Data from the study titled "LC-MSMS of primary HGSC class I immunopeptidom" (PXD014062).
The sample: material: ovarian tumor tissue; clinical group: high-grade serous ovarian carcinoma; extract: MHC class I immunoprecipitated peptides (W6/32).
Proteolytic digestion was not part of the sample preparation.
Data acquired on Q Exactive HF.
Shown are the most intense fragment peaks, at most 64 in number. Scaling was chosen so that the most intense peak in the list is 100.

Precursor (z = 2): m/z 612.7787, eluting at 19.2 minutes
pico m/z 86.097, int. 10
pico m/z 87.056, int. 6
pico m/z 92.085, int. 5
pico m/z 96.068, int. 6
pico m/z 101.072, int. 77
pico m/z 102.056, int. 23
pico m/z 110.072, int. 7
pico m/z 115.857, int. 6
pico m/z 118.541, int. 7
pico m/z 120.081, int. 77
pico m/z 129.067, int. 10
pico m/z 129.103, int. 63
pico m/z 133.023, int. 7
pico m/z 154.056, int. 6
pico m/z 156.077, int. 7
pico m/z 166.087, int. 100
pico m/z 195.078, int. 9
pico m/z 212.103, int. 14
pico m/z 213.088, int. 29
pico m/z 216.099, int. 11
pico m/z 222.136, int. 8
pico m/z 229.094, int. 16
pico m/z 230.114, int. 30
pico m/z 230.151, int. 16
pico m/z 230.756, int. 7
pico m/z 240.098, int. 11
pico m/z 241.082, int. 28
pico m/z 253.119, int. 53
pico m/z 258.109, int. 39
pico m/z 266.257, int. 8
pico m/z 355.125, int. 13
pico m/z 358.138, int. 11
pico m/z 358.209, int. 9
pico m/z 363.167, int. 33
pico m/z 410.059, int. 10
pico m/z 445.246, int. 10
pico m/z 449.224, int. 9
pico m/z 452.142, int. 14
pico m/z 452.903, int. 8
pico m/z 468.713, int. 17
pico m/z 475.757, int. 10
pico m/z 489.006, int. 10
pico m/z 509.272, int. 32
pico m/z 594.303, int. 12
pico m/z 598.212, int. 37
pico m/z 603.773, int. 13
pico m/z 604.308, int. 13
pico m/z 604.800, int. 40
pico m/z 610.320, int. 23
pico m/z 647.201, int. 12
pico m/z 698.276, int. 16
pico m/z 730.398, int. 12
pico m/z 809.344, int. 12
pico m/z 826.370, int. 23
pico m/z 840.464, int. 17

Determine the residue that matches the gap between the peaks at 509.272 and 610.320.
The gap amounts to 101.048; the matching residue is threonine (T) at residue mass 101.048.

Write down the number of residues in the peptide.
Number of residues: 10.

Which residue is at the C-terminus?
Phenylalanine, i.e. F.

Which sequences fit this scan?
QENNETKQSF (prob. 99%)

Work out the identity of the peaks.
166.09 = y1; 120.08 = imm F; 101.07 = a1; 253.12 = y2; 258.11 = b2; 598.21 = b5-NH3; 363.17 = y3-H2O; 509.27 = y4; 230.11 = a2; 241.08 = b2-NH3; 826.37 = b7-H2O; 102.06 = imm E; 610.32 = y5; 230.15 = int. TK; 229.09 = int. NN; 698.28 = b6-H2O; 603.77 = precursor-H2O++; 355.13 = b3-NH3; 216.10 = int. QS; 240.10 = b2-H2O; 358.14 = int. ENN; 358.21 = int. TKQ; 87.06 = imm N

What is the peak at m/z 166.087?
m/z 166.087 is y1: the last residue (F), charge 1+.

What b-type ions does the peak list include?
b2.